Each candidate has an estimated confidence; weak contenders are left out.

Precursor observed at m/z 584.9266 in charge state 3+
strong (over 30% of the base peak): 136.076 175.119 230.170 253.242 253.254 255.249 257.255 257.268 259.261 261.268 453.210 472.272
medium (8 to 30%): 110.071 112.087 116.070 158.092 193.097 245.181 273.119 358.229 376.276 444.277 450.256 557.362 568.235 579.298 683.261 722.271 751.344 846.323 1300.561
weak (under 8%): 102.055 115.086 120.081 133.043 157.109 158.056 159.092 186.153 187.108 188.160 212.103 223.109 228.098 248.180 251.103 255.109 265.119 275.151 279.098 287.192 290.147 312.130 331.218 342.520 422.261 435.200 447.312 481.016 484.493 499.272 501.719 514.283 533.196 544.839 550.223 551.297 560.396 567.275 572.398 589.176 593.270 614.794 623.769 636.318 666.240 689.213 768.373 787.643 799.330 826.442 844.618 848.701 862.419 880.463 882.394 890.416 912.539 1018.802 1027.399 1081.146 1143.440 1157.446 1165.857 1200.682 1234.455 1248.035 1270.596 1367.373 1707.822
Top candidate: (+229.16)-GYEGDRYDDYDR
Estimated probability: 99%
Modified residues: a TMT 6/10/11-plex tag on the N-terminus
Monoisotopic mass: 1751.7590 Da
Precursor mass error: -0.6 ppm
Matched intensity: 36%
Backbone bonds with an ion: 11 of 11
Precursor neutral mass: 1751.758 Da
Marked peaks:
  102.055 imm(E)
  112.087 imm(R-NH3)
  136.076 imm(Y)
  157.109 y1-H2O
  158.092 y1-NH3
  175.119 y1
  230.170 intact tag
  273.119 y2-NH3
  287.192 b1
  290.147 y2
  422.261 a2
  435.200 y3-H2O
  450.256 b2
  453.210 y3
  501.719 y7(2+)
  550.223 y4-H2O
  551.297 a3
  568.235 y4
  579.298 b3
  593.270 b8(2+)
  636.318 b4
  666.240 y5-NH3
  683.261 y5
  751.344 b5
  846.323 y6
  890.416 b6-NH3
  1157.446 y9-NH3
  1300.561 b9

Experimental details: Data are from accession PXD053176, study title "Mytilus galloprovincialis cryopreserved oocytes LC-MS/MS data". The sample originates from Mytilus galloprovincialis. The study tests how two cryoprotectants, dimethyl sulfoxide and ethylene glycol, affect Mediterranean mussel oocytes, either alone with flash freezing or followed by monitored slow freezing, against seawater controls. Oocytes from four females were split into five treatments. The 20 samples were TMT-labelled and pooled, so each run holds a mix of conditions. The sample: material: oocytes; multiplexed conditions: seawater control, DMSO 1.5 M, ethylene glycol 1.5 M, each cryoprotectant with flash freezing or monitored slow freezing; fraction: 1. The proteins were cleaved with trypsin. The peptides were measured on LTQ Orbitrap Elite.